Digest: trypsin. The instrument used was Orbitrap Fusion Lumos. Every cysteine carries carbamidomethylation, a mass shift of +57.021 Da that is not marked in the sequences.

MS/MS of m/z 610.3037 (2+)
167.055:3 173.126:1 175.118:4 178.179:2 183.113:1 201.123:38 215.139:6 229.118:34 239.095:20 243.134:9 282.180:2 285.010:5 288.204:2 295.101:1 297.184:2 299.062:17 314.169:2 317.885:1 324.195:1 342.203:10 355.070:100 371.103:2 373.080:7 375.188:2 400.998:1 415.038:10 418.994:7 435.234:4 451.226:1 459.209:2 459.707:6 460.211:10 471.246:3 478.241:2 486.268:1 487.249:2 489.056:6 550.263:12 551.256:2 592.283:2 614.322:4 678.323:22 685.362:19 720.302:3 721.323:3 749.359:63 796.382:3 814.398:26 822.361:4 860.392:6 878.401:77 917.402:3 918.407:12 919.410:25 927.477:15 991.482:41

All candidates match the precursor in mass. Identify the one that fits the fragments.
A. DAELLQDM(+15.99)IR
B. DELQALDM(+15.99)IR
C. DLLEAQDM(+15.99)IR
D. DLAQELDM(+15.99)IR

Answer: C

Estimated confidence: 0.99
Fragment assignments: y1 175.118, a2 201.123, LE-CO internal 215.139, b2 229.118, LE internal 243.134, y2 288.204, LEA internal 314.169, b3-H2O 324.195, b3 342.203, y6^2+ 375.188, y3 435.234, b4 471.246, y4-CH4SO 486.268, y8-H2O^2+ 487.249, y4 550.263, y5-CH4SO 614.322, y5 678.323, y6-CH4SO 685.362, y6 749.359, y7-H2O 860.392, y7 878.401, y8 991.482